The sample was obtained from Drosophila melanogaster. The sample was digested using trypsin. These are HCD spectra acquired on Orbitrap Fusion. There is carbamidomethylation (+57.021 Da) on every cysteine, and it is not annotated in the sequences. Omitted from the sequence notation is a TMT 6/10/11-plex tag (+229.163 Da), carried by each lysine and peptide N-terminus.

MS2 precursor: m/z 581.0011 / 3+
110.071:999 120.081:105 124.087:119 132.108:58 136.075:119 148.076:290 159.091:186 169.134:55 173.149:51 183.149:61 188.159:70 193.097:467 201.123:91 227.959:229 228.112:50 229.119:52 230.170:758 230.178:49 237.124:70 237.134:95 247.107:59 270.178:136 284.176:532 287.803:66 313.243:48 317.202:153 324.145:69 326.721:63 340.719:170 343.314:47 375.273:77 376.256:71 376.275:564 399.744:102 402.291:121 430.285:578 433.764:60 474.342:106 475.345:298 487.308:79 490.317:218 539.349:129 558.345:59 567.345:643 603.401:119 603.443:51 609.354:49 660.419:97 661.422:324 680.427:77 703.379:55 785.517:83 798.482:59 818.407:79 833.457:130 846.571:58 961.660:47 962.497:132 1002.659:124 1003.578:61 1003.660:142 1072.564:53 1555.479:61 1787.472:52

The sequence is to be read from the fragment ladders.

The precursor, m/z 581.0011 with charge state 3+, has neutral mass 1739.981 Da.

The y series goes from the C-terminus, and its starting value is water plus a proton (19.018):
y1 376.275: +357.257 = K(+229.16)
y2 490.317: +114.042 = N
y3 603.401: +113.084 = L/I
y5 833.457: +230.056 = maybe D + D
y6 962.497: +129.040 = E
From the final y ion to the full peptide (MH+): 778.49 = a gap of unknown composition

b ladder, read from the N-terminal end, beginning with a proton (1.007):
b1 317.202: +316.195 = S with the terminal +229.16
b2 430.285: +113.083 = L/I
b3 567.345: +137.060 = H
b4 680.427: +113.082 = L/I

Across the two ladders, b 680.427 to the complement of y 962.497: 99.07 = V

These singly charged ions give only part of the sequence: SLHLVE[230.056]LNK. Each L may be isoleucine.

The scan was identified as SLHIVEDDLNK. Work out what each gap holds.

230.056 = DD (calculated 230.054)
Peptide mass: 1739.982 Da (calculated).

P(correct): 0.99
Peak assignments:
- imm H, 110.071
- intact tag, 230.170
- b3, 567.345
- b2, 430.285
- y1, 376.275
- b3++, 284.176
- y2, 490.317
- b4++, 340.719
- b1, 317.202
- y6, 962.497
- y5, 833.457
- a3, 539.349
- a2, 402.291
- y3, 603.401
- internal VE-CO, 201.123
- b4, 680.427
- internal VE, 229.119